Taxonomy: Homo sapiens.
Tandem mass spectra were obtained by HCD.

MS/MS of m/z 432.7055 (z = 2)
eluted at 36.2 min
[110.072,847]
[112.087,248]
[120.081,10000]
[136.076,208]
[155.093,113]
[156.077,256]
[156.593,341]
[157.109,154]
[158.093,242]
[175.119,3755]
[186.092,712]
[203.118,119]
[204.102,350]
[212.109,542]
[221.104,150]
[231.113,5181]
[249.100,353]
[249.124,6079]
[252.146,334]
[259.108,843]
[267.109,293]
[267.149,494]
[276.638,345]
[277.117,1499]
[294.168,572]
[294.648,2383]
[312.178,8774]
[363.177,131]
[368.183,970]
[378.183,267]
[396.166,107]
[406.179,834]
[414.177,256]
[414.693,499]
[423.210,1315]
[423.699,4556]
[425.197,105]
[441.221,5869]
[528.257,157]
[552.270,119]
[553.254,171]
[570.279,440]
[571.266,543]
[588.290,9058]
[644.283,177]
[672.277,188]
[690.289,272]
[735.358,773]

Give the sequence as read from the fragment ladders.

The precursor m/z of 432.7055 at charge 2+ translates to a neutral mass of 863.396 Da.

Beginning at water plus a proton (19.018), read the y ions from the C-terminus:
y1 175.119: +156.101 = R
y2 312.178: +137.059 = H
y3 441.221: +129.043 = E
y4 588.290: +147.069 = F
y5 735.358: +147.068 = F
Gap from the last y ion to MH+: 129.05 = E

b fragments, read from the N-terminus, starting with one proton (1.007):
b2 277.117: +276.110 = perhaps E + F (order unknown)
b(n) 690.289: +413.172 = a gap, left open
From: last b ion; to: whole peptide (MH+ - H2O); difference: 156.10 = R

Matched peptide: EFFEHR. Calculated mass: 863.393 Da.

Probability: 99%
Fragment assignments: y1 (175.119), y2 (312.178), y3 (441.221), y4 (588.290), y4++ (294.648), y5 (735.358), y5++ (368.183), b2 (277.117), b5 (690.289), y1-H2O (157.109), y1-NH3 (158.093), y2-H2O (294.168), y3-H2O (423.210), y4-H2O (570.279), y4-NH3 (571.266), b2-H2O (259.108), b3-H2O (406.179), b5-H2O (672.277), a2 (249.124), p-H2O++ (423.699), internal EH-H2O (249.100), internal EH (267.109), internal FEH-H2O (396.166), internal FEH (414.177), Imm-H (110.072), Imm-R-NH3 (112.087), Imm-F (120.081)